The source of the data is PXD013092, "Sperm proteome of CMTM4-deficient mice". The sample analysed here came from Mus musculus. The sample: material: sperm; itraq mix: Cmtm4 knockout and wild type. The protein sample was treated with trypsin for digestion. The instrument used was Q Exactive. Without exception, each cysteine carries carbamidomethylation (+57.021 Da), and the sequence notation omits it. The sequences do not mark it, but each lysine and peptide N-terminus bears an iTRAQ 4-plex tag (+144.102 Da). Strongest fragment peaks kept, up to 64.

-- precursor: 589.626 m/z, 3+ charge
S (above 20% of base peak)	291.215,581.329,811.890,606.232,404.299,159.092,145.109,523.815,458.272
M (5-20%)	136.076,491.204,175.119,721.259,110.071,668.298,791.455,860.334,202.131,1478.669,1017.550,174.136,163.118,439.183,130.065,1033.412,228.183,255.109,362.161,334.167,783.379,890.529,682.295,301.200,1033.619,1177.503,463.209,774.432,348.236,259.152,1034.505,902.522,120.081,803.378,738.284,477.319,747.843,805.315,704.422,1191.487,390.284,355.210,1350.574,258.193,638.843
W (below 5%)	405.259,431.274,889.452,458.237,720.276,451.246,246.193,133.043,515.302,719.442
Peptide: GCEDDRVSNWLK
Estimated confidence: 99%
Modified residues: only the fixed ones
Molecular formula: C69[13C]6H119N21[15N]2O24S
Taxon: Mus musculus
Observed mass: 1765.856 Da
Stretches of unproven order: none
Fragment ions: 291.22 -> y1, 581.33 -> y8²⁺, 606.23 -> b4, 404.30 -> y2, 159.09 -> W immonium, 145.11 -> whole tag, 523.82 -> y7²⁺, 491.20 -> b3, 721.26 -> b5, 791.46 -> y5, 860.33 -> b6-NH3, 202.13 -> b1, 174.14 -> a1, 439.18 -> b6²⁺, 362.16 -> b2, 334.17 -> a2, 783.38 -> y11²⁺, 890.53 -> y6, 682.30 -> b10²⁺, 1177.50 -> b9, 463.21 -> a3, 774.43 -> y5-NH3, 704.42 -> y4, 638.84 -> y9²⁺, 458.24 -> int(DRVS), 133.04 -> C(cam) immonium, 515.30 -> y7-NH3²⁺